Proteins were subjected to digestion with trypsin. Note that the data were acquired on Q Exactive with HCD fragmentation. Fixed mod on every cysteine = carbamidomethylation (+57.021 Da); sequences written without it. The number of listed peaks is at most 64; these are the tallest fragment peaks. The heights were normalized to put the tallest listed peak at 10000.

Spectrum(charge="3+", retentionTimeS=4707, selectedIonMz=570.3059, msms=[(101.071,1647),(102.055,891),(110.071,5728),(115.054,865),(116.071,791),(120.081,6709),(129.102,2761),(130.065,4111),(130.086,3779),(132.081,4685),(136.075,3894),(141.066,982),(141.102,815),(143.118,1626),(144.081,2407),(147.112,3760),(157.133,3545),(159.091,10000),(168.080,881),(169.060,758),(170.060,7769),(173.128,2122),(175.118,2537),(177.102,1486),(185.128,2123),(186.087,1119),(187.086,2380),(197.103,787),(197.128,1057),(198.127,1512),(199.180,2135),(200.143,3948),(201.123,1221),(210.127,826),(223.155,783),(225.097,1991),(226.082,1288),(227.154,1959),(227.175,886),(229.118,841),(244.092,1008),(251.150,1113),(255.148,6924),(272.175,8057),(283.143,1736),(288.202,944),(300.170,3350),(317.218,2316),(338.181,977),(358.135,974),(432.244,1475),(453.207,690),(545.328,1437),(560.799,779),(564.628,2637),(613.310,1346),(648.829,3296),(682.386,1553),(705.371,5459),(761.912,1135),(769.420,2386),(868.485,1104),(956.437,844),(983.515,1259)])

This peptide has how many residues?
Length: 15 residues.

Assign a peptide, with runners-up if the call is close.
{"WLIANQDVSHLDGIK": "99%"}

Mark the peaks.
159.091 = Imm-W, 272.175 = a(2), 110.071 = Imm-H, 705.371 = y(13)²⁺, 130.086 = y(1)-NH3, 147.112 = y(1), 300.170 = b(2), 648.829 = y(12)²⁺, 129.102 = y(1)-H2O, 564.628 = precursor-NH3³⁺, 769.420 = y(7), 317.218 = y(3), 101.071 = Imm-Q, 682.386 = y(6), 432.244 = y(4), 545.328 = y(5), 613.310 = y(11)²⁺, 983.515 = y(9), 761.912 = y(14)²⁺, 868.485 = y(8), 338.181 = int. SHL, 358.135 = int. NQD, 453.207 = int. SHLD

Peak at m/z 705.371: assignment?
You are looking at y(13)²⁺ at m/z 705.371, which corresponds to the last 13 residues (IANQDVSHLDGIK), charge 2+.

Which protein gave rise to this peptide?
Immunoglobulin I-set domain containing protein (Bm2092, A0A4E9FFJ6), residues 4845 to 4859 (other genes whose proteins hold it: 1).

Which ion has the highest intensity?
It is Imm-W at m/z 159.091: the immonium ion of tryptophan.

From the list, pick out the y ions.
y1, y3, y4, y5, y6, y7, y8, y9, y11, y12, y13 and y14.